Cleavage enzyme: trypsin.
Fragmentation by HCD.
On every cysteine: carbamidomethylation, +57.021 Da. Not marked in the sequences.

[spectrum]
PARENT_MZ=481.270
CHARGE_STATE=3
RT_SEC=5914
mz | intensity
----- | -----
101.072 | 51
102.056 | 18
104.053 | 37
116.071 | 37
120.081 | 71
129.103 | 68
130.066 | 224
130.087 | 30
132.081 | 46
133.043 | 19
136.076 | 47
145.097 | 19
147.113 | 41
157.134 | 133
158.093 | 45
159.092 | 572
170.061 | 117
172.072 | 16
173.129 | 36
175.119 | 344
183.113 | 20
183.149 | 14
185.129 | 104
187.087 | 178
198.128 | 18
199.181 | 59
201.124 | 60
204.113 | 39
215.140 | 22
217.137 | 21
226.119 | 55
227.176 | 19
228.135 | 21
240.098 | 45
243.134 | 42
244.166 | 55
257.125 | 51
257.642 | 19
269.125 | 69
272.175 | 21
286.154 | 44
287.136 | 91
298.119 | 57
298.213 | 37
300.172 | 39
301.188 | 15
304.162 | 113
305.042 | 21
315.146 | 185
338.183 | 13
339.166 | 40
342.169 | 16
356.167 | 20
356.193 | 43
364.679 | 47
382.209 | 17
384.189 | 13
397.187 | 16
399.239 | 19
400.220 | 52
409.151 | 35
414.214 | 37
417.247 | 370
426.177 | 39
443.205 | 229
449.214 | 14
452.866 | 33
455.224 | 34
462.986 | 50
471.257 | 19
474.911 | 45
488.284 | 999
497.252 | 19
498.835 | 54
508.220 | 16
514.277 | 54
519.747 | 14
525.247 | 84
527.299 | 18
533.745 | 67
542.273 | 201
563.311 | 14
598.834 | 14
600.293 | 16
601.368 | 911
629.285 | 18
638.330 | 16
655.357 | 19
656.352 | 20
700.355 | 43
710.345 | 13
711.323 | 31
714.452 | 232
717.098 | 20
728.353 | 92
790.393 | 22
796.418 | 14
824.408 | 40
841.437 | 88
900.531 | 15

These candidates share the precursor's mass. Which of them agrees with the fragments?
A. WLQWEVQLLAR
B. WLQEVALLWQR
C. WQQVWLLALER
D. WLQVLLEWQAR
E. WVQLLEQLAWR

C, that is, WQQVWLLALER.

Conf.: near certain
Identified fragments:
175.119	y1
304.162	y2
417.247	y3
488.284	y4
601.368	y5
301.188	y5^2+
714.452	y6
900.531	y7
315.146	b2
443.205	b3
542.273	b4
728.353	b5
841.437	b6
158.093	y1-17
286.154	y2-18
287.136	y2-17
399.239	y3-18
400.220	y3-17
471.257	y4-17
298.119	b2-17
426.177	b3-17
525.247	b4-17
710.345	b5-18
711.323	b5-17
824.408	b6-17
514.277	a4
700.355	a5
157.134	int LA-28
185.129	int LA
199.181	int LL-28
215.140	int LE-28
227.176	int LL
228.135	int QV
243.134	int LE
257.125	int QQ
272.175	int WL-28
298.213	int LLA
300.172	int WL
356.193	int QQV
414.214	int QVW
527.299	int QVWL
101.072	Q immonium
102.056	E immonium
159.092	W immonium